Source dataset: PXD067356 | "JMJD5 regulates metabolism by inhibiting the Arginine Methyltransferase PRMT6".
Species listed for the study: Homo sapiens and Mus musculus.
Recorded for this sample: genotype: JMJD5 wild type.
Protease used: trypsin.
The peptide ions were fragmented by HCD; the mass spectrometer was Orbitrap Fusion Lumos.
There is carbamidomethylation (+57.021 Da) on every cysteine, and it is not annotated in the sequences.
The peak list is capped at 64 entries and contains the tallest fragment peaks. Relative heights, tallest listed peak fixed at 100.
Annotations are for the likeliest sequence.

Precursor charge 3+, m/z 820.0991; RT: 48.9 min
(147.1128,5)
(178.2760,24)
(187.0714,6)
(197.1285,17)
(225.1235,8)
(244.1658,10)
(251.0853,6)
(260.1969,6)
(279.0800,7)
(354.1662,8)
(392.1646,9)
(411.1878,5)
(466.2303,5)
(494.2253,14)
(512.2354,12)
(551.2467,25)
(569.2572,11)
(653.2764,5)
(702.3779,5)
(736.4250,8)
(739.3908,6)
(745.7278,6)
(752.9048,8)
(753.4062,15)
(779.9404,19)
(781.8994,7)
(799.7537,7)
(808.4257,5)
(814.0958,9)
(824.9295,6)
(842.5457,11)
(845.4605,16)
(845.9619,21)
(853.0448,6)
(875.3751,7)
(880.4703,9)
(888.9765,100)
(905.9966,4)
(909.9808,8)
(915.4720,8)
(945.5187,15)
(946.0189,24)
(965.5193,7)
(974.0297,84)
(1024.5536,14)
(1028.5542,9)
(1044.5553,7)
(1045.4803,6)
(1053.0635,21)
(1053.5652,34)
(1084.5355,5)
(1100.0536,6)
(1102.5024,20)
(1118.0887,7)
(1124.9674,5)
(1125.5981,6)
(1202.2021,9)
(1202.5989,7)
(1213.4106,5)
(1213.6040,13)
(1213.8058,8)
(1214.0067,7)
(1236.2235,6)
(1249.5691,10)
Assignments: 147.1128 y1 +K; 260.1969 y2 +L; 842.5457 y7; 736.4250 y12++; 779.9404 y13++ +S; 845.4605 y14++ +M; 888.9765 y15++ +S; 945.5187 y16++ +I; 974.0297 y17++ +G; 1024.5536 y18++ +T; 1053.0635 y19++ +G; 702.3779 y19+++; 225.1235 b2 +[Gln->pyro-Glu]-QI; 354.1662 b3 +E; 411.1878 b4 +G; 512.2354 b5 +T; 569.2572 b6 +G; 1100.0536 b20++; 880.4703 y15-NH3++; 965.5193 y17-NH3++; 1044.5553 y19-NH3++; 494.2253 b5-H2O; 551.2467 b6-H2O; 197.1285 a2; 814.0958 p-H2O+++; 187.0714 int(EG); 845.9619 y14++ M+1; 946.0189 y16++ M+1; 1053.5652 y19++ M+1
Candidate: [Gln->pyro-Glu]-QIEGTGISMSACREIALLRELK (confidence 99%)
Chemical formula: C104H180N30O34S2; Theoretical neutral mass: 2457.2720 Da; Explained intensity: 65%; Bonds covered: 12 of 21; Measured neutral mass: 2457.275 Da